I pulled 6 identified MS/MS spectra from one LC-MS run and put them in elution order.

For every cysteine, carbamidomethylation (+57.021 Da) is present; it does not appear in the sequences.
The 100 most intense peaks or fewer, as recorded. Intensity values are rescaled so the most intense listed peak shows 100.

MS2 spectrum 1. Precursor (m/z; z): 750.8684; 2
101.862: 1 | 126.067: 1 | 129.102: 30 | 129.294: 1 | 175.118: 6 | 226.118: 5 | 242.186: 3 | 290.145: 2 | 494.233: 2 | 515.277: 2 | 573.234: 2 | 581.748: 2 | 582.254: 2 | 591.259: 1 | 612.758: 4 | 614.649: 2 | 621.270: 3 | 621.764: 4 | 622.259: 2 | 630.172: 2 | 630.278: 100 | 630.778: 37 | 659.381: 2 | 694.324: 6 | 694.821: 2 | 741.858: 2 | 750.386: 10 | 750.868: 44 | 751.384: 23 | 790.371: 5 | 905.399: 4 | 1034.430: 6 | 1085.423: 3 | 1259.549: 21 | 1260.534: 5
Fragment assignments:
175.118	y1
226.118	int(PQ)
242.186	b2
290.145	y2
573.234	y9-NH3++
581.748	y9++
582.254	y9++ M+1
621.270	y10-H2O++
621.764	y10-NH3++
630.278	y10++
630.778	y10++ M+1
694.324	y11++
694.821	y11++ M+1
741.858	prec-H2O++
750.868	prec++
790.371	y6
905.399	y7
1034.430	y8
1259.549	y10
Peptide call: LKPQEDKNEEDR (99%)
Explained intensity: 74% | Protein's organism: Marchantia polymorpha

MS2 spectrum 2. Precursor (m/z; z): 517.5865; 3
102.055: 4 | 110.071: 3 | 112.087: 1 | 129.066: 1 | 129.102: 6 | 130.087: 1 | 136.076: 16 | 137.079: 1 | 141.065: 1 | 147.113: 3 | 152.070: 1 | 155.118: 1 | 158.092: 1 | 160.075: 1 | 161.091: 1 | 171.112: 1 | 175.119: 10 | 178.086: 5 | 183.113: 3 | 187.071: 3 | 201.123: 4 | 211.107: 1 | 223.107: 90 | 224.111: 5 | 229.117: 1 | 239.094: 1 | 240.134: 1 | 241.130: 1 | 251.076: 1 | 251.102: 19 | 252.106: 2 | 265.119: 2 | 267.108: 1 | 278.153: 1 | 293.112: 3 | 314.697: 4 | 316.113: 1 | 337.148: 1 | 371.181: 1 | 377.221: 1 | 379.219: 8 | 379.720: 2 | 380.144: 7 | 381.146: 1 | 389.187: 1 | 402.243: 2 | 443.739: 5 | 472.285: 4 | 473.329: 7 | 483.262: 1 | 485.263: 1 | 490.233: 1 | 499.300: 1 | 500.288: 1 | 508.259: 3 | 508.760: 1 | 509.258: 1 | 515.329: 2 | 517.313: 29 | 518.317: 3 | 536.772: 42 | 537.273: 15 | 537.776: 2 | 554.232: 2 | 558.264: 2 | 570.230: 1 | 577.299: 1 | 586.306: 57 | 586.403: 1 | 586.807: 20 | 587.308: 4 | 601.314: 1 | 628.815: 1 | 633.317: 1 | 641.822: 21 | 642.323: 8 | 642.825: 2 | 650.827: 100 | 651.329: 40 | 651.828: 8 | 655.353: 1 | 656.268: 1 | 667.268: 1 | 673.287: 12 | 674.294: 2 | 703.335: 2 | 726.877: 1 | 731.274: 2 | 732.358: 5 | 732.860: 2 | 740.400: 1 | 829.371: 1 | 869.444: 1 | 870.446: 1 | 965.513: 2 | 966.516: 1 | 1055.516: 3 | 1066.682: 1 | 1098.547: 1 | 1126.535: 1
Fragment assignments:
102.055	immonium E
112.087	immonium R-NH3
136.076	immonium Y
137.079	immonium Y M+1
158.092	y1-NH3
175.119	y1
183.113	int(TV-H2O)
187.071	int(GE)
201.123	int(TV)
211.107	int(EV-H2O)
223.107	a2
224.111	a2 M+1
229.117	int(EV)
251.102	b2
252.106	b2 M+1
265.119	int(YE-CO)
293.112	int(YE)
314.697	y5++
316.113	int(GEE)
379.219	y6++
379.720	y6++ M+1
380.144	b3
381.146	b3 M+1
443.739	y7++
472.285	y4
508.259	y8++
508.760	y8++ M+1
536.772	y9++
537.273	y9++ M+1
537.776	y9++ M+2
577.299	y10-H2O++
586.306	y10++
586.807	y10++ M+1
587.308	y10++ M+2
641.822	y11-H2O++
642.323	y11-H2O++ M+1
642.825	y11-H2O++ M+2
650.827	y11++
651.329	y11++ M+1
651.828	y11++ M+2
732.358	y12++
732.860	y12++ M+1
740.400	y6-NH3
869.444	y7-NH3
870.446	y7-NH3 M+1
1055.516	y9-NH3
Peptide call: SYEVGEEERPTVR (99%)
Explained intensity: 81% | Protein's organism: Marchantia polymorpha

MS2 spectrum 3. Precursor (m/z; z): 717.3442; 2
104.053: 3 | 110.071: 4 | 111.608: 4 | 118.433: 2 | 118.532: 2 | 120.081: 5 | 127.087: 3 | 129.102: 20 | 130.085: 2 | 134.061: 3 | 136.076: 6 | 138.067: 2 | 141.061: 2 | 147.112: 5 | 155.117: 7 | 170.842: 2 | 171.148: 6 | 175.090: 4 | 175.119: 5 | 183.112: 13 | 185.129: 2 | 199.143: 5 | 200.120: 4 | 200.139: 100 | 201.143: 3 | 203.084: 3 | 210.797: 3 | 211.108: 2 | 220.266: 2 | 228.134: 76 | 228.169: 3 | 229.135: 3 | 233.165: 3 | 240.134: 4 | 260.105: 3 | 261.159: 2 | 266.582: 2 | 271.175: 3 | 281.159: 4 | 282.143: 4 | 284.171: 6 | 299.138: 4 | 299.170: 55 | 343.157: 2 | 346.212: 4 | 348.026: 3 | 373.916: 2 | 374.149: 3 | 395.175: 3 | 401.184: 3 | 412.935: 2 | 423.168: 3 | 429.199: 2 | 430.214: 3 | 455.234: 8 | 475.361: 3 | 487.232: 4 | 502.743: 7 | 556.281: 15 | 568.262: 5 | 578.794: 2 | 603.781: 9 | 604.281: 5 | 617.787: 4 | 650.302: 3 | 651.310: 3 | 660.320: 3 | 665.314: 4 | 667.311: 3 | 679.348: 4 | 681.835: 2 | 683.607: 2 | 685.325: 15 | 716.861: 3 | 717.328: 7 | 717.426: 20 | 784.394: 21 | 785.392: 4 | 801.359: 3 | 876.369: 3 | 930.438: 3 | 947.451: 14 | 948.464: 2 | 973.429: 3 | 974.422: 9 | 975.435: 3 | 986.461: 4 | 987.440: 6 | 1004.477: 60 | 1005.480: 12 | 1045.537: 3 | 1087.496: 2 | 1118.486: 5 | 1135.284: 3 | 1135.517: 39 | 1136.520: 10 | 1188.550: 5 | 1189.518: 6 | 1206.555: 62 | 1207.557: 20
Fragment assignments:
104.053	immonium M
110.071	immonium H
129.102	y1-H2O
130.085	y1-NH3
136.076	immonium Y
147.112	y1
175.090	int(AM-CO)
185.129	int(IA)
200.139	a2
201.143	a2 M+1
203.084	int(AM)
211.108	b2-NH3
228.134	b2
229.135	b2 M+1
260.105	int(AMG)
271.175	a3
281.159	b3-H2O
282.143	b3-NH3
284.171	y2
299.170	b3
423.168	int(AMGY)
430.214	b4
455.234	y4
487.232	b5
502.743	y9++
556.281	y5
568.262	y10++
603.781	y11++
604.281	y11++ M+1
660.320	y12++
667.311	y6-H2O
685.325	y6
784.394	y7
785.392	y7 M+1
930.438	y8-NH3
947.451	y8
986.461	y9-H2O
1004.477	y9
1005.480	y9 M+1
1118.486	y10-NH3
1135.517	y10
1136.520	y10 M+1
1188.550	y11-H2O
1189.518	y11-NH3
1206.555	y11
1207.557	y11 M+1
Peptide call: NIAMGYVETGNHK (99%)
Explained intensity: 76% | Protein's organism: Marchantia polymorpha

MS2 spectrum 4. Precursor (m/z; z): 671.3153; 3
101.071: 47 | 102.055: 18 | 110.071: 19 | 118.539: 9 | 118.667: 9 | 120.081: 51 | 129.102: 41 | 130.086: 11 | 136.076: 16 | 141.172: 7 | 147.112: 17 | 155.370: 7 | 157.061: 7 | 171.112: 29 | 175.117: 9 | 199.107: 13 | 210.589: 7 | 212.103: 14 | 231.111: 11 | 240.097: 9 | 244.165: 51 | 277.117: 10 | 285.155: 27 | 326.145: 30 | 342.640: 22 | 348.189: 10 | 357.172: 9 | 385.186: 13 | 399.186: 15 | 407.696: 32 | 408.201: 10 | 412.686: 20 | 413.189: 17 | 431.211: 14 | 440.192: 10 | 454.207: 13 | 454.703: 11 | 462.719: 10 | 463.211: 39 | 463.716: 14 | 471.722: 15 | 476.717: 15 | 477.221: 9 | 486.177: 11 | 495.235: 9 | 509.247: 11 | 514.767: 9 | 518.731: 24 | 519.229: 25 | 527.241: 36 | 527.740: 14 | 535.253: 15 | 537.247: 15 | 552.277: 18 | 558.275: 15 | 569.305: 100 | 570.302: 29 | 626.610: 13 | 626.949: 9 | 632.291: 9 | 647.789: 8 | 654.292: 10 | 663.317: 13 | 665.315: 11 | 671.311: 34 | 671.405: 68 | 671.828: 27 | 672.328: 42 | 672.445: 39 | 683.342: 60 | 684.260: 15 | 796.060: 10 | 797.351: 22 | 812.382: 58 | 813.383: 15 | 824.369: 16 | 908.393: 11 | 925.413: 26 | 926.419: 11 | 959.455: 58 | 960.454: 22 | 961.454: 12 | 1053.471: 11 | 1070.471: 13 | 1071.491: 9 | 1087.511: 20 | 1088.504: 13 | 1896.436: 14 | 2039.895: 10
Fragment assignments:
101.071	immonium Q
102.055	immonium E
110.071	immonium H
120.081	immonium F
129.102	y1-H2O
130.086	y1-NH3
147.112	y1
171.112	a2
199.107	b2
212.103	int(PN)
244.165	y2
277.117	int(FE)
285.155	y5++
326.145	int(NPN)
342.640	b6++
399.186	b7++
454.207	b8-H2O++
454.703	b8-NH3++
463.211	b8++
463.716	b8++ M+1
471.722	y8-NH3++
486.177	int(NSHM[+15.9949])
509.247	a5
518.731	b9-NH3++
519.229	b5-H2O
527.241	b9++
527.740	b9++ M+1
535.253	y9-H2O++
537.247	b5
552.277	y5-NH3
569.305	y5
665.315	prec-H2O+++
671.311	prec+++
683.342	y6
797.351	b7
812.382	y7
813.383	y7 M+1
908.393	b8-NH3
925.413	b8
926.419	b8 M+1
959.455	y8
960.454	y8 M+1
961.454	y8 M+2
1053.471	b9
1070.471	y9-NH3
1087.511	y9
Peptide call: TPNSHM[+15.9949]LQQFENPNNPK (99%)
Explained intensity: 64% | Protein's organism: Marchantia polymorpha

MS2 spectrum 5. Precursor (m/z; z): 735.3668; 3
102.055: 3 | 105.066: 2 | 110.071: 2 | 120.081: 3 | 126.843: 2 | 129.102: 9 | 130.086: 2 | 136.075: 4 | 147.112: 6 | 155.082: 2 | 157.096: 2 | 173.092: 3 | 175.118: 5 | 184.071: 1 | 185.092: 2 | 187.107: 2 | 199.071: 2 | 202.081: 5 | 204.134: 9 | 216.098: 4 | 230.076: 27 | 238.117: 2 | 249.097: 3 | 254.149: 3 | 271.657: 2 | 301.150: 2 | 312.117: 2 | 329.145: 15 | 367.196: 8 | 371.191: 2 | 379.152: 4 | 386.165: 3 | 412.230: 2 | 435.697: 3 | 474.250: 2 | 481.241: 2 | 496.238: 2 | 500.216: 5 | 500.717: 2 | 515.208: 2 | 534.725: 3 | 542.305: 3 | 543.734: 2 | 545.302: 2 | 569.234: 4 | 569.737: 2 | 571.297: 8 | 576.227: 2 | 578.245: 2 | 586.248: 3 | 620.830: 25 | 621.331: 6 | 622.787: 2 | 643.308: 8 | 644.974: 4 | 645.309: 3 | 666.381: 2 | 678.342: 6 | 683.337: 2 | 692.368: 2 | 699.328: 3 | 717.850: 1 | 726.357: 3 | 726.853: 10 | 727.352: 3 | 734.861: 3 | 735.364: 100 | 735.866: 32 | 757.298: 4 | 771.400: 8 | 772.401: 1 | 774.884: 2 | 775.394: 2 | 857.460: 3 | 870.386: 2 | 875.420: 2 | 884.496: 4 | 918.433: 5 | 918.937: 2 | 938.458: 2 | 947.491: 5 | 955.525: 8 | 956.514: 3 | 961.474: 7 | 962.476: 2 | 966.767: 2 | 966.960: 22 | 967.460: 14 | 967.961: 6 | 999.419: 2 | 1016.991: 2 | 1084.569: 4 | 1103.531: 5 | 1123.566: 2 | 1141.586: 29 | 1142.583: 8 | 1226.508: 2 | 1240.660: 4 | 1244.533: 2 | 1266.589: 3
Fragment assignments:
102.055	immonium E
120.081	immonium F
136.075	immonium Y
155.082	b2-H2O
173.092	b2
175.118	y1
254.149	b3-H2O
271.657	y5++
542.305	y5
644.974	y17+++
645.309	y17+++ M+1
735.364	prec+++
774.884	y13++
857.460	y8
918.433	y16++
918.937	y16++ M+1
966.960	y17++
967.460	y17++ M+1
967.961	y17++ M+2
Peptide call: ATVPSAEQDREYPAFPVNGR (90%)
Explained intensity: 33% | Protein's organism: Marchantia polymorpha

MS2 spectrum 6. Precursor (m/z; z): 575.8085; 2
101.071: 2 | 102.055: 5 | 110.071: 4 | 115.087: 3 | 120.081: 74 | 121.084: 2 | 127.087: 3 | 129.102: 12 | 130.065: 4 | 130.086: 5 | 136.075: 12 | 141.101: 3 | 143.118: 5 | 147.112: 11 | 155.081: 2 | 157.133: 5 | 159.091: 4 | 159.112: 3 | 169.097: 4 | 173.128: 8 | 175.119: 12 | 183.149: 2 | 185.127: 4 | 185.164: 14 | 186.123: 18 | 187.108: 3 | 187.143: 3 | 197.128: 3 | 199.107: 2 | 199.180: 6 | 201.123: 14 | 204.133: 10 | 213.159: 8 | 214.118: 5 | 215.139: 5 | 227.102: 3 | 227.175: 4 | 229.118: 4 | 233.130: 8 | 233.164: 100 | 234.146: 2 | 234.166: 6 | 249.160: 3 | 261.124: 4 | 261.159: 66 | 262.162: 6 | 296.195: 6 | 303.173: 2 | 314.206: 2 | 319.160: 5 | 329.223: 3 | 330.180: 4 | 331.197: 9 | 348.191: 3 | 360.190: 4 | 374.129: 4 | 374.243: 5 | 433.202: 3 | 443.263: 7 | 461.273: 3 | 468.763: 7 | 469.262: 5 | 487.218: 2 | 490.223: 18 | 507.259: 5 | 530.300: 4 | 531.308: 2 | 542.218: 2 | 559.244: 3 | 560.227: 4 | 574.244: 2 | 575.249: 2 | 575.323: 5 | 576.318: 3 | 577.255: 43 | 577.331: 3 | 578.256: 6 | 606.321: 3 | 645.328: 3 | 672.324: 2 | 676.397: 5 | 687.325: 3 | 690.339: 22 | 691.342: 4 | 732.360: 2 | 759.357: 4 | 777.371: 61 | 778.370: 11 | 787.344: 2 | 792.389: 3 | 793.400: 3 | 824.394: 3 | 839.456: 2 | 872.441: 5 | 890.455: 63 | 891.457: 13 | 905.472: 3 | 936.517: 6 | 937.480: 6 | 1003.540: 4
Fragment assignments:
120.081	immonium F
121.084	immonium F M+1
129.102	y1-H2O
130.086	y1-NH3
147.112	y1
173.128	int(LS-CO)
186.123	y2-H2O
187.108	y2-NH3
199.180	int(LL-CO)
201.123	int(LS)
204.133	y2
227.175	int(LL)
233.164	a2
234.166	a2 M+1
261.159	b2
262.162	b2 M+1
296.195	int(LLS-H2O)
314.206	int(LLS)
319.160	y3
374.129	int(SGND)
374.243	b3
433.202	y4
443.263	b4-H2O
461.273	b4
490.223	y5
559.244	y6-H2O
560.227	y6-NH3
672.324	y7-H2O
690.339	y7
691.342	y7 M+1
759.357	y8-H2O
777.371	y8
778.370	y8 M+1
872.441	y9-H2O
890.455	y9
891.457	y9 M+1
1003.540	y10
Peptide call: FLLSISGNDGK (99%)
Explained intensity: 67%
Likely interfering peptide: NVPYVFVPSK (2+), giving b2 214.118, y2 234.146, y3 331.197, y5 577.331, y6 676.397, y8 936.517

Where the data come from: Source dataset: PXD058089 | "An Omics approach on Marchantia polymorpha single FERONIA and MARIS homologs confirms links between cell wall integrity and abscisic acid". The sample analysed here came from Marchantia polymorpha. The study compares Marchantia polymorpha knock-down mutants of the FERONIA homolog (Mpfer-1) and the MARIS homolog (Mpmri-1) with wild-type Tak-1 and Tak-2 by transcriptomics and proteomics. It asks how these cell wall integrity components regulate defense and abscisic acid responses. Experimental condition: run type: fraction series; material: thallus with rhizoids; pooled conditions: Tak-1, Tak-2, Mpfer-1, Mpmri-1; extract: strong cation exchange fractionation; fraction: SCX fraction 8. The peptides result from digestion with trypsin. Fragmentation: HCD; instrument: Q Exactive Plus.